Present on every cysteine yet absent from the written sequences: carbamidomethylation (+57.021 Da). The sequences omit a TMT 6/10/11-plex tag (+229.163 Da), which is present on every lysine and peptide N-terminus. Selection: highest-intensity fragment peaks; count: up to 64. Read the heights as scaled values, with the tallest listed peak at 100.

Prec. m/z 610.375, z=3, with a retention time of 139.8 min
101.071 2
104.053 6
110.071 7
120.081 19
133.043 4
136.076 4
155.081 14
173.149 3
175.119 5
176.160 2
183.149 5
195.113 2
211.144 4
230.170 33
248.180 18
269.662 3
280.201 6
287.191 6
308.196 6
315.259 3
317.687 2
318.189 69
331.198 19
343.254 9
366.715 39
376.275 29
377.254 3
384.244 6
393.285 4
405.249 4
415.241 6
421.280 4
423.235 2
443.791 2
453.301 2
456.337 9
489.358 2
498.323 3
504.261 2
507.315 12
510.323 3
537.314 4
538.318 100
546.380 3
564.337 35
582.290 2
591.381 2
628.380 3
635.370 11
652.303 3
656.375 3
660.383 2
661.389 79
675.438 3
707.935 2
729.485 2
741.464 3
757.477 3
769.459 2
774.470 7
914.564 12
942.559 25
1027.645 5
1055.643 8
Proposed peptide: GPPGPPPLILPGMK [99%]
Backbone bonds with an ion: 10 of 13
From protein: Collagen alpha-2(IV) chain (Col4a2, P08122)
Species: Mus musculus
Observed mass: 1828.103 Da
Annotation:
101.071 2 ?
104.053 6 immonium M
110.071 7 ?
120.081 19 ?
133.043 4 ?
136.076 4 ?
155.081 14 int(PG)
173.149 3 ?
175.119 5 ?
176.160 2 ?
183.149 5 int(PL-CO)
195.113 2 int(PP)
211.144 4 int(PL)
230.170 33 intact tag
248.180 18 ?
269.662 3 ?
280.201 6 ?
287.191 6 b1
308.196 6 int(PPL)
315.259 3 ?
317.687 2 ?
318.189 69 ?
331.198 19 y4²⁺
343.254 9 ?
366.715 39 ?
376.275 29 y1
377.254 3 ?
384.244 6 b2
393.285 4 ?
405.249 4 int(PPPL)
415.241 6 ?
421.280 4 int(PPLI)
423.235 2 ?
443.791 2 ?
453.301 2 a3
456.337 9 ?
489.358 2 ?
498.323 3 ?
504.261 2 ?
507.315 12 y2
510.323 3 a4
537.314 4 ?
538.318 100 b4
546.380 3 ?
564.337 35 y3
582.290 2 ?
591.381 2 int(PLILPG)
628.380 3 ?
635.370 11 b5
652.303 3 ?
656.375 3 ?
660.383 2 ?
661.389 79 y4
675.438 3 ?
707.935 2 ?
729.485 2 ?
741.464 3 ?
757.477 3 ?
769.459 2 ?
774.470 7 y5
914.564 12 a8
942.559 25 b8
1027.645 5 a9
1055.643 8 b9

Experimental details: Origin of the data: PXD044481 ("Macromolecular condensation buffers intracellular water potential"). The biological source of the sample is Mus musculus. Proteolysis was carried out with trypsin. The spectra come from Q Exactive, and fragmentation was by HCD.